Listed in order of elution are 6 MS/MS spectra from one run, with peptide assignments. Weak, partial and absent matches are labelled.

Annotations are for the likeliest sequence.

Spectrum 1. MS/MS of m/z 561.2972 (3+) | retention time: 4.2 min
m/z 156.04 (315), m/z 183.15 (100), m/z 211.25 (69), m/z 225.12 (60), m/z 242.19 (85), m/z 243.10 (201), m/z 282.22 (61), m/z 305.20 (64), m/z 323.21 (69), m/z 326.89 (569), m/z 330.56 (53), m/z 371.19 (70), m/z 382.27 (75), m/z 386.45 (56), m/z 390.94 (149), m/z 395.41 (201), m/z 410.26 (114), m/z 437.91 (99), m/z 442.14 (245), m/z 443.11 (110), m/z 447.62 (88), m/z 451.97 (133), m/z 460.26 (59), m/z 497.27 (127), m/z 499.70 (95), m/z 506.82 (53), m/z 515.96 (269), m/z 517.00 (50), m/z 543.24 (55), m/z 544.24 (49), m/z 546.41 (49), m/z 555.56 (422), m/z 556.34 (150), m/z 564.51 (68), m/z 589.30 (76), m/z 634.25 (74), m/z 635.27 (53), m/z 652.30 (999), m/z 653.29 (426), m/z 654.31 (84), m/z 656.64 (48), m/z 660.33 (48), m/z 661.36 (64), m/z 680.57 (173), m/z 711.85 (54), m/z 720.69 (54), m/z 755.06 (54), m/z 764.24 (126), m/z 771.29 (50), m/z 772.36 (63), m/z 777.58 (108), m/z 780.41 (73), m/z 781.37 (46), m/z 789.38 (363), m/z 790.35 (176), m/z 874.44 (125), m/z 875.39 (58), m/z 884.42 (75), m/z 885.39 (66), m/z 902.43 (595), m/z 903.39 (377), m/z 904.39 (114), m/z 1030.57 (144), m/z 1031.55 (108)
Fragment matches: 156.04: y1, 225.12: y2-H2O, 243.10: y2, 305.20: b3-H2O, 323.21: b3, 326.89: y6²⁺, 371.19: y3, 390.94: y7²⁺, 395.41: b7²⁺, 437.91: b12³⁺, 442.14: y4, 447.62: y8²⁺, 451.97: b8²⁺, 460.26: b4, 499.70: y13³⁺, 506.82: b9-H2O²⁺, 515.96: b9²⁺, 555.56: precursor-H2O³⁺, 564.51: b10²⁺, 589.30: b5, 634.25: y6-H2O, 652.30: y6, 653.29: y6+i, 660.33: b6, 680.57: y12²⁺, 764.24: b14²⁺, 772.36: b7-NH3, 777.58: y14²⁺, 780.41: y7, 781.37: y7+i, 789.38: b7, 790.35: b7+i, 884.42: b8-H2O, 902.43: b8, 903.39: b8+i, 1030.57: b9, 1031.55: b9+i
Top candidate: KGHHEAEIKPLAQSH
Match probability: 50%
Runners-up: KGHHEAELKPLAQSH, 50%
I/L variants: identical fragment masses.

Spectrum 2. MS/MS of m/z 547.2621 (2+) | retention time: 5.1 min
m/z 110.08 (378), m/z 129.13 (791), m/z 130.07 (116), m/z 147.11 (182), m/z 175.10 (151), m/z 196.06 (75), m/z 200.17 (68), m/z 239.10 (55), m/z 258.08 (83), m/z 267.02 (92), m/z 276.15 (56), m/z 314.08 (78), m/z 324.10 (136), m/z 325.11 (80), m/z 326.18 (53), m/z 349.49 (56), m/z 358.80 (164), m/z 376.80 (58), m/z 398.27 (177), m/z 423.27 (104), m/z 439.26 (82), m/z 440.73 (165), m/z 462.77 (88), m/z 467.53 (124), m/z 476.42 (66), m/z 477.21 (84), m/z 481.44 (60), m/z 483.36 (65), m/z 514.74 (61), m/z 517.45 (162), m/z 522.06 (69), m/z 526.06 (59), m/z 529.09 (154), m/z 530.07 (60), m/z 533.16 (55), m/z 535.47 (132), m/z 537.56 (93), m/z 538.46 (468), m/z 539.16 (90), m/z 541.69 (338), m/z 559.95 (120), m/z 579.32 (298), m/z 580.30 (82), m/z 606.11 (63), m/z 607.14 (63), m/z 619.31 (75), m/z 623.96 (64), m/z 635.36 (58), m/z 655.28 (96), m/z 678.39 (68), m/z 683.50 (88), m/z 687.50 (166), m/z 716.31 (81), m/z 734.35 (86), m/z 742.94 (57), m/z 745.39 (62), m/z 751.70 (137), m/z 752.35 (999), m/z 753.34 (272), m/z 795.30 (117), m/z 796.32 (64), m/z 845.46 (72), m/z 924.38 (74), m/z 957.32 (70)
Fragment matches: 129.13: y1-H2O, 147.11: y1, 196.06: b2-H2O, 258.08: y2-H2O, 276.15: y2, 314.08: a3, 324.10: b3-H2O, 376.80: y6²⁺, 439.26: y3 or b4, 440.73: y7²⁺, 476.42: y8²⁺, 526.06: b5, 538.46: precursor-H2O²⁺, 655.28: y5 or b6, 734.35: y6-H2O, 752.35: y6, 753.34: y6+i
Top candidate: [+27.9949]-NAKPSEYEK
Match probability: 85%

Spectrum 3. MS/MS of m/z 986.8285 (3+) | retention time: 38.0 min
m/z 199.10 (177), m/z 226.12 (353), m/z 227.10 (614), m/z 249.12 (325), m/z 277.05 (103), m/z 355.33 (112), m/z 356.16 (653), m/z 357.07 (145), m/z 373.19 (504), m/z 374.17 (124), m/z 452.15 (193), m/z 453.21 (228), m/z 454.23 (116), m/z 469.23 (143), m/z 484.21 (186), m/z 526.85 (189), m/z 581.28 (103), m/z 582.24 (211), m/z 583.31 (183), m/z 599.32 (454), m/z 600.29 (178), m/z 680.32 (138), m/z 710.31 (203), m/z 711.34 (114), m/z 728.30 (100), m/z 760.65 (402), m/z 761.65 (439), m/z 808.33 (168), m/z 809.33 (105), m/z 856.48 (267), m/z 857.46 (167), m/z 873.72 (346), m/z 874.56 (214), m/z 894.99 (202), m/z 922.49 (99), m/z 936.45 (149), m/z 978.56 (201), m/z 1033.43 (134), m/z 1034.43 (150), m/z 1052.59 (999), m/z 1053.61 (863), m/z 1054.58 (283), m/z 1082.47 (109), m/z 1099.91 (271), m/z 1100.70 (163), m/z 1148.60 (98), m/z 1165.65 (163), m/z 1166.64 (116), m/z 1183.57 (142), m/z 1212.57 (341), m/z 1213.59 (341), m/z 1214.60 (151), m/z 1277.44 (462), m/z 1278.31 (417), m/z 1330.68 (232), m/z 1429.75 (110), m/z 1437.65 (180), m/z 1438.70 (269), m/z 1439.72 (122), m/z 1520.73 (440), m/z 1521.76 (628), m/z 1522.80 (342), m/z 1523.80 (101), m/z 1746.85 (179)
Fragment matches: 249.12: a2, 277.05: b2, 356.16: y3-NH3, 357.07: y3-NH3+i, 373.19: y3, 374.17: y3+i, 484.21: y4-H2O, 526.85: y9²⁺, 581.28: y5-H2O, 582.24: y5-NH3, 599.32: y5, 600.29: y5+i, 710.31: y6-H2O or b12-H2O²⁺, 728.30: y6, 856.48: y7, 873.72: y15²⁺, 1052.59: y9, 1099.91: y19²⁺, 1148.60: y10-NH3, 1165.65: y10, 1166.64: y10+i, 1212.57: b10, 1277.44: y22²⁺, 1437.65: b12, 1520.73: y13
Top candidate: YIKPEEPEPEPQPEEIPVKEPEPEK with an M+1 precursor
Match probability: 90%
Runners-up: YIKPEEPEPEPQ[+0.9840]PEEIPVKEPEPEK, 10%
Deamidation and a 13C precursor both add about 1 Da.

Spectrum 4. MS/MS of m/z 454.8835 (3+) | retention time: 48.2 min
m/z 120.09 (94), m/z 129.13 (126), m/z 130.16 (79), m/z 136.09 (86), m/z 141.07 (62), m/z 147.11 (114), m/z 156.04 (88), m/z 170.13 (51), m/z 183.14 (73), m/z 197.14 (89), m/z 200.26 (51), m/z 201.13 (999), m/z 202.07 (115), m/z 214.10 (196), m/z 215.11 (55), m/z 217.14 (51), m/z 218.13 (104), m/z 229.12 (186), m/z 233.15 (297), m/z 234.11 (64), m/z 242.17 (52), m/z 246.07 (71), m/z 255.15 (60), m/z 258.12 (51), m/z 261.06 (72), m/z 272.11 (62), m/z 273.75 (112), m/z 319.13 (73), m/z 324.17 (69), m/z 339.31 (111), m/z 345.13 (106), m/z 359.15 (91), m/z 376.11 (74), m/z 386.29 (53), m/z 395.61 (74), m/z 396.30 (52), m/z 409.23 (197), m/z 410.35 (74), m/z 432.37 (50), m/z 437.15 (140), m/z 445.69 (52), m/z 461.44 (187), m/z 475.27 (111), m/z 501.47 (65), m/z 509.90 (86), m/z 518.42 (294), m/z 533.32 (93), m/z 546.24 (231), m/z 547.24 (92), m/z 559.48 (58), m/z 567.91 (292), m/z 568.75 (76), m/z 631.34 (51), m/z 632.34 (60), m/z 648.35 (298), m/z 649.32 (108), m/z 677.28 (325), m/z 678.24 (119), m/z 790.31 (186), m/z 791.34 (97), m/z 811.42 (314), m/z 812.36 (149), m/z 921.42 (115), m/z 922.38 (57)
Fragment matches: 201.13: a2, 229.12: b2, 255.15: y2-NH3, 272.11: y2, 273.75: y4²⁺, 339.31: y5²⁺, 395.61: y6²⁺, 409.23: y3, 410.35: y3+i, 461.44: y7²⁺, 518.42: y8²⁺, 546.24: y4, 547.24: y4+i, 567.91: y9²⁺, 677.28: y5, 678.24: y5+i, 790.31: y6, 791.34: y6+i, 921.42: y7, 922.38: y7+i
Top candidate: DIVNMLMHHD[-18.0106]R
Match probability: 90%

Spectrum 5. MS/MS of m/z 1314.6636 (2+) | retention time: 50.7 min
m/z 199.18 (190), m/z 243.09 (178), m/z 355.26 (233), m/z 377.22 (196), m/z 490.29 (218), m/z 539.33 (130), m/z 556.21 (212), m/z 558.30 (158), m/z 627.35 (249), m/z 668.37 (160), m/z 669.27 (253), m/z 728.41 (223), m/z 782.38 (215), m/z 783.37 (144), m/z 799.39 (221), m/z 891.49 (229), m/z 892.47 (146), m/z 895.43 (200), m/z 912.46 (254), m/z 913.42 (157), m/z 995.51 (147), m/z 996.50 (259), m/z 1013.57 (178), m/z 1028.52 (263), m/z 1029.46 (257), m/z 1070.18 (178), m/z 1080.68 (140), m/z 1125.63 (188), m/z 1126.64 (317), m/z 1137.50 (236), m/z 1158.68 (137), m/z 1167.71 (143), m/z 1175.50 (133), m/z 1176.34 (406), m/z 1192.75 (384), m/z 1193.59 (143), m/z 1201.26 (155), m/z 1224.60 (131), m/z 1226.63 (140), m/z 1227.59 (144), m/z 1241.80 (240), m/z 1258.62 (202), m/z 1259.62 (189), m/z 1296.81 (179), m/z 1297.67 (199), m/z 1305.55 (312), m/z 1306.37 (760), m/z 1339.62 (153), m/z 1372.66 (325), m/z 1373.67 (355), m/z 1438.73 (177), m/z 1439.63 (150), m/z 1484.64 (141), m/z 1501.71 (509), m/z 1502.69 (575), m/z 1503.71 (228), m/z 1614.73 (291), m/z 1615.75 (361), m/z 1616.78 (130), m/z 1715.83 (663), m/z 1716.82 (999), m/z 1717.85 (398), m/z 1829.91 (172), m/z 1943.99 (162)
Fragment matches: 199.18: a2, 355.26: b3, 377.22: y3, 490.29: y4, 539.33: b5-NH3, 556.21: b5, 627.35: y5, 668.37: b6-NH3, 728.41: y6, 782.38: b7-NH3, 799.39: b7, 891.49: y7, 892.47: y7+i, 895.43: b8-NH3, 912.46: b8, 913.42: b8+i, 995.51: b9-H2O, 996.50: b9-NH3, 1013.57: b9, 1028.52: y8, 1070.18: b18²⁺, 1080.68: y18²⁺, 1126.64: b10, 1137.50: y19²⁺, 1176.34: b20²⁺, 1192.75: y20-H2O²⁺, 1241.80: b21²⁺, 1258.62: y10, 1259.62: y10+i, 1305.55: precursor-H2O²⁺, 1373.67: y11, 1484.64: y12-H2O, 1502.69: y12, 1503.71: y12+i, 1615.75: y13, 1616.78: y13+i, 1716.82: y14, 1717.85: y14+i, 1829.91: y15, 1943.99: y16
Top candidate: LLQNSENITIEN[+0.9840]TEHYTHLVMK
Match probability: 55%
Runners-up: LLQNSENITIENTEHYTHLVMK with an M+1 precursor, 35%
Deamidation and a 13C precursor both add about 1 Da.

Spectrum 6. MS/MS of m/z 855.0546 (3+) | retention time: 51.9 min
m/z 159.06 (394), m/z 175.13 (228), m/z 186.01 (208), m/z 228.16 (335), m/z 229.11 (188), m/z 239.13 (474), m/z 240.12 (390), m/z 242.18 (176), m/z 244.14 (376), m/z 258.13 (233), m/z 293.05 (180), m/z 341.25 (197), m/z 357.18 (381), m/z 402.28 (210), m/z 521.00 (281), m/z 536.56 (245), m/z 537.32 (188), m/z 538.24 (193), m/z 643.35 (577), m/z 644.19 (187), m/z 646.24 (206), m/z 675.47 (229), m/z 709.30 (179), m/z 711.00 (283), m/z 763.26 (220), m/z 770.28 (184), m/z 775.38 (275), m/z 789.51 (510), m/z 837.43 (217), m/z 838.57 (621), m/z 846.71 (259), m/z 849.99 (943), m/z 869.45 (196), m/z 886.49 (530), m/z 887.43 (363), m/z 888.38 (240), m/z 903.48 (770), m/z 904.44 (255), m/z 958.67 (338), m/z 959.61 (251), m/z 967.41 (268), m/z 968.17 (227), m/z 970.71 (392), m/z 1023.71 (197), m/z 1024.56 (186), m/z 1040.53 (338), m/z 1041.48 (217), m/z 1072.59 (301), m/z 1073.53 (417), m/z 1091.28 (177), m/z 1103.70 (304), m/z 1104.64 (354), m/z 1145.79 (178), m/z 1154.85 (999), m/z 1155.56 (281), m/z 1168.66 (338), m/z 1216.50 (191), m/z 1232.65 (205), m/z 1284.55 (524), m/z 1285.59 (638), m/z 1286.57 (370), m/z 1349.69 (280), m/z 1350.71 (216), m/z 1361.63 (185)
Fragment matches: 159.06: Imm-W, 228.16: b2, 244.14: y2-H2O, 357.18: b3, 643.35: y11²⁺, 789.51: y13²⁺, 869.45: y8-H2O or b7-H2O, 903.48: y15²⁺, 967.41: y16²⁺, 1073.53: y9, 1168.66: y19²⁺, 1216.50: y20-H2O²⁺, 1285.59: y11, 1286.57: y11+i
Top candidate: LNEC[+57.0215]LQEVYEPDWPGRDEAN[+0.9840]K
Match probability: 35%

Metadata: The sample is from Homo sapiens. Sample details: material: skeletal muscle biopsy; clinical group: healthy (no neuromuscular disorder); extract: whole tissue protein lysate, tryptic digest. The digesting enzyme was trypsin. Data were collected with HCD fragmentation on Orbitrap Fusion Lumos. The fragment scans are low resolution (about ±0.5 m/z).